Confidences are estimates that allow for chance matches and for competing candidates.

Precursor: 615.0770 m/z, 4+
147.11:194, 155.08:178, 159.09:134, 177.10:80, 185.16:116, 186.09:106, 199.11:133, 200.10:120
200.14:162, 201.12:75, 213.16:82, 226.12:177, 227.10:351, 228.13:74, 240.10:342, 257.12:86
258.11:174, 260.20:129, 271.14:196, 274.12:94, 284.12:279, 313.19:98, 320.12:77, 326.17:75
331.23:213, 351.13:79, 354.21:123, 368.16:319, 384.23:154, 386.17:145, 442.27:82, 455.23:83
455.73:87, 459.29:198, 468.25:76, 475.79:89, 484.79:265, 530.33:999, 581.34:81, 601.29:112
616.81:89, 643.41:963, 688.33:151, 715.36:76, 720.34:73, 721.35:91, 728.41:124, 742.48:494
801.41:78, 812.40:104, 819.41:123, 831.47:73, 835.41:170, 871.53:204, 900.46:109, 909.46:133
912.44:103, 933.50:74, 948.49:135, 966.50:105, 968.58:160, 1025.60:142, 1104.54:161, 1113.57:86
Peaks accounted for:
  147.11 y1+
  260.20 y2+
  331.23 y3+
  459.29 y4+
  530.33 y5+
  643.41 y6+
  742.48 y7+
  871.53 y8+
  968.58 y9+
  484.79 y9++
  1025.60 y10+
  258.11 b2+
  386.17 b3+
  966.50 b8+
  1113.57 b9+
  442.27 y4-NH3+
  475.79 y9-H2O++
  240.10 b2-H2O+
  368.16 b3-H2O+
  835.41 b7-H2O+
  948.49 b8-H2O+
  155.08 internal GP
  185.16 internal VI-CO
  199.11 internal PE-CO
  200.10 internal AQ
  200.14 internal NI-CO
  213.16 internal VI
  226.12 internal QP
  227.10 internal PE
  228.13 internal NI
  257.12 internal QQ
  271.14 internal AQA
  284.12 internal GPE
  313.19 internal IAQ
  320.12 internal FN(+0.98)G
  326.17 internal PEV
  354.21 internal PQK
  384.23 internal IAQA
  468.25 internal PQKN
  581.34 internal PQKNI
  728.41 internal PQKNIF
Assignment: EQQPQKNIFN(+0.98)GFGPEVIAQALK
Estimated confidence: 0.90
Could also be: EQQPQKNIFNGFGPEVIAQALK picked at isotope +1 (0.05)
Mods: deamidation on N10 | Intensity explained: 79% | Bond coverage: 14 of 21 | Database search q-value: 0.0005 | Neutral mass: 2456.279 Da | Order not fixed by the main ion series: E1-Q2, P4-I8, N10-F12

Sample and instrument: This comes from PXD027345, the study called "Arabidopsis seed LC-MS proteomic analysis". Sample origin: Arabidopsis thaliana. The study follows total protein levels in Arabidopsis seeds at five physiological stages of germination: dry seed and 6, 26, 48 and 72 hours after imbibition, each in three biological replicates. The proteome was compared with total and polysome-associated mRNA from the same extracts to test whether changes in polysome association precede changes in protein abundance. The sample: strain: Columbia-0; material: germinating seeds; genotype: wild type; extract: total protein, chloroform/methanol precipitation, tryptic digest. Enzyme used for proteolysis: trypsin. Fragmentation: HCD; instrument: Q Exactive HF.